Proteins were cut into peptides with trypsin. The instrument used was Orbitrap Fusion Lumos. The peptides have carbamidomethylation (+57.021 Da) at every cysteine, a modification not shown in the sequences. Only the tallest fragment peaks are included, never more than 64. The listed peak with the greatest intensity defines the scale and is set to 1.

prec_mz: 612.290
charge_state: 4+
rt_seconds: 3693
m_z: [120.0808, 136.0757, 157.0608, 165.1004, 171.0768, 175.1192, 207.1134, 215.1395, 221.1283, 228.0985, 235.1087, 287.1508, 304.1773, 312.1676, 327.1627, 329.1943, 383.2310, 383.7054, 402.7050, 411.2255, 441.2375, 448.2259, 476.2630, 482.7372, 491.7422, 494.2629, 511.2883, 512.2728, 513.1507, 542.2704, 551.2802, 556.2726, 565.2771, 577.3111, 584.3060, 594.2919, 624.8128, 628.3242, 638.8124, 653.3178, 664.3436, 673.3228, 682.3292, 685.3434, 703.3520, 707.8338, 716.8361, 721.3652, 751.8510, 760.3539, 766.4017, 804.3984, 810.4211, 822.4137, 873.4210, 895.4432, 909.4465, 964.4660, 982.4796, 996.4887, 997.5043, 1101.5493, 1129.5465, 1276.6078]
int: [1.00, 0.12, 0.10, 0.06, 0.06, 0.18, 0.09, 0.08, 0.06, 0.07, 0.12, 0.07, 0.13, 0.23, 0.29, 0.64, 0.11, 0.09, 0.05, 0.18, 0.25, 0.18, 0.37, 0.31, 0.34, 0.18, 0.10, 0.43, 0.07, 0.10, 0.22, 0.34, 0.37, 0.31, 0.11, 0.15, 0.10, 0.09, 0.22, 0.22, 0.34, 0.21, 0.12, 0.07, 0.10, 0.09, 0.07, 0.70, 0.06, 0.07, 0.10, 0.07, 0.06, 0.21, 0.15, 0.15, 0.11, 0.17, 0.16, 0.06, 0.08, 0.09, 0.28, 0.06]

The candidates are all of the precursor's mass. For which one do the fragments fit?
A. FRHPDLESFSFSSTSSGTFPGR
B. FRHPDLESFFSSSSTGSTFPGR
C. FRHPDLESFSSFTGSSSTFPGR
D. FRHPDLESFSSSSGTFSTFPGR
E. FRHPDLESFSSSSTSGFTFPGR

B
The matched b and y ions number 21 for A, 24 for B, 19 for C, 18 for D and 17 for E.

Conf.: firm
Ions assigned:
ion	m/z
immonium F	120.0808
y7	721.3652
y3	329.1943
b9²⁺	565.2771
y4	476.2630
y6	664.3436
b9-H2O²⁺	556.2726
b8²⁺	491.7422
b8-H2O²⁺	482.7372
y5	577.3111
b5²⁺	327.1627
b9	1129.5465
b3	441.2375
y3-NH3	312.1676
b10²⁺	638.8124
b5	653.3178
b11-H2O²⁺	673.3228
y8	822.4137
y1	175.1192
b7²⁺	448.2259
b8-H2O	964.4660
b8	982.4796
b7	895.4432
b2	304.1773
internal SF	235.1087
b11²⁺	682.3292
y9	909.4465
b6	766.4017
y7-H2O	703.3520
internal SF-CO	207.1134
b6²⁺	383.7054
a9	1101.5493
b12-H2O²⁺	716.8361
b2-NH3	287.1508
y8-H2O	804.3984
b13-H2O²⁺	760.3539
y3²⁺	165.1004
b10	1276.6078
y8-H2O²⁺	402.7050